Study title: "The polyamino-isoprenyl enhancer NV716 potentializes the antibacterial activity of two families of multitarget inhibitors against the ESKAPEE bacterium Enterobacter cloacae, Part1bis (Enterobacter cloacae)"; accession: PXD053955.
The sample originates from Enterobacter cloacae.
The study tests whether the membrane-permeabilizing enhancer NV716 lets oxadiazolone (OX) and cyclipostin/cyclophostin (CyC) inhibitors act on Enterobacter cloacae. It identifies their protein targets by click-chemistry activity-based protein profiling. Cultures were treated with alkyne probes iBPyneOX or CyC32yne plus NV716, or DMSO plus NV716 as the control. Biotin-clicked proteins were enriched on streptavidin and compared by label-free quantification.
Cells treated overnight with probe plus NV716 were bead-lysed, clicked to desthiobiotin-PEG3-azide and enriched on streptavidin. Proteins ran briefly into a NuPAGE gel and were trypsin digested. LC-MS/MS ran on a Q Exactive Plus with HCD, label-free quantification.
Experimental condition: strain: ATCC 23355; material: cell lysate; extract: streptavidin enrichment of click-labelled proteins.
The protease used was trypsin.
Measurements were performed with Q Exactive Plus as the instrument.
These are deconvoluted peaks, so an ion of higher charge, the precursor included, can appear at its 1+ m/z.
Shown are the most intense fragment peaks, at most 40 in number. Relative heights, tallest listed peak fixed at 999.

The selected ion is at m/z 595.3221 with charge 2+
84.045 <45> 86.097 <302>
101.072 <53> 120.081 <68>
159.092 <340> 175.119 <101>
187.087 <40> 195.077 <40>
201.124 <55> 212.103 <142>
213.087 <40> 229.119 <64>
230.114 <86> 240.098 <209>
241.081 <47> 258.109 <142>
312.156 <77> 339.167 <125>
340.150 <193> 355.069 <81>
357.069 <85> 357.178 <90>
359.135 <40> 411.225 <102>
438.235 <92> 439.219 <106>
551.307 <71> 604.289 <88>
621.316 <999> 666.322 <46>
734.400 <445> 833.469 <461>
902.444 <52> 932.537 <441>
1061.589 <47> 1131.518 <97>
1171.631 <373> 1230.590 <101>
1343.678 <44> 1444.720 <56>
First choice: QEVVLPYWR
How sure: 99%
Formula: C57H84N14O14 | Monoisotopic mass: 1188.6291 Da | Precursor error: +0.4 ppm | Intensity explained: 74% | Backbone bonds with an ion: 6 of 8 | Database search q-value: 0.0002 | Protein match: Adenylosuccinate lyase (purB, A0A7H8UI57) | Location: 140-148
Ion assignments:
84.045 <45>[E-H2O immonium] 86.097 <302>[L/I immonium]
101.072 <53>[a1] 120.081 <68>[?]
159.092 <340>[W immonium] 175.119 <101>[y1]
187.087 <40>[?] 195.077 <40>[?]
201.124 <55>[int. EV-CO] 212.103 <142>[?]
213.087 <40>[?] 229.119 <64>[int. EV]
230.114 <86>[a2] 240.098 <209>[b2-H2O]
241.081 <47>[b2-NH3] 258.109 <142>[b2]
312.156 <77>[?] 339.167 <125>[b3-H2O]
340.150 <193>[b3-NH3] 355.069 <81>[?]
357.069 <85>[?] 357.178 <90>[b3]
359.135 <40>[?] 411.225 <102>[?]
438.235 <92>[b4-H2O] 439.219 <106>[b4-NH3]
551.307 <71>[?] 604.289 <88>[y4-NH3]
621.316 <999>[y4] 666.322 <46>[?]
734.400 <445>[y5] 833.469 <461>[y6]
902.444 <52>[?] 932.537 <441>[y7]
1061.589 <47>[y8] 1131.518 <97>[?]
1171.631 <373>[?] 1230.590 <101>[?]
1343.678 <44>[?] 1444.720 <56>[?]